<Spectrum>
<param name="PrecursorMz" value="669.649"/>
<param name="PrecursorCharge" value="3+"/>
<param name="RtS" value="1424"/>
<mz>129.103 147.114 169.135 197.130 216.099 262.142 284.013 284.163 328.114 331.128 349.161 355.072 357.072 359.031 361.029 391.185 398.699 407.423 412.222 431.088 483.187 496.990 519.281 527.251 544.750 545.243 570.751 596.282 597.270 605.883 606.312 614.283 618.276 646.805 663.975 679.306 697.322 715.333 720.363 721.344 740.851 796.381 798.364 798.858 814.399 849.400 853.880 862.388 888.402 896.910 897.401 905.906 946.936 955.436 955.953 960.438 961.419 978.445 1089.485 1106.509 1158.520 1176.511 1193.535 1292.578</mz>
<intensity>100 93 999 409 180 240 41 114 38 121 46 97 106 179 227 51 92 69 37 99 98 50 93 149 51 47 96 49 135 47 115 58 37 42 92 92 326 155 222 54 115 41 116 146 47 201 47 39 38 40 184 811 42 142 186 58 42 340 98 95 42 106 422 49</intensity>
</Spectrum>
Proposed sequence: PVSQDSTVSQEENSKEDK
Confidence: firm
Other candidates: none
Mods: none
Formula: C80H131N23O37
Calculated mass: 2005.9076 Da
Organism: Homo sapiens
Precursor neutral mass: 2005.925 Da
Ion assignments: 169.135: a2 | 905.906: y16²⁺ | 1193.535: y10 | 197.130: b2 | 978.445: y8 | 697.322: y12²⁺ | 262.142: y2 | 720.363: y6 | 849.400: y7 | 897.401: y16-NH3²⁺ | 216.099: internal SQ | 715.333: b7 | 527.251: b5 | 955.436: y17²⁺ | 597.270: y10²⁺ | 331.128: internal SQD | 798.364: y14²⁺ | 606.312: y5 | 740.851: y13²⁺ | 284.163: b3 | 1176.511: y10-NH3 | 129.103: y1-H2O | 1089.485: y9-NH3 | 1106.509: y9 | 519.281: y4 | 147.114: y1 | 663.975: precursor-NH3³⁺ | 960.438: y8-H2O | 614.283: b6 | 391.185: y3 | 544.750: y9-H2O²⁺ | 853.880: y15-NH3²⁺ | 814.399: b8 | 545.243: y9-NH3²⁺ | 1158.520: b11 | 946.936: y17-NH3²⁺ | 646.805: y11²⁺ | 961.419: y8-NH3 | 796.381: b8-H2O | 896.910: y16-H2O²⁺ | 862.388: y15²⁺ | 412.222: b4

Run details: The sample originates from Homo sapiens. Fragmentation by HCD.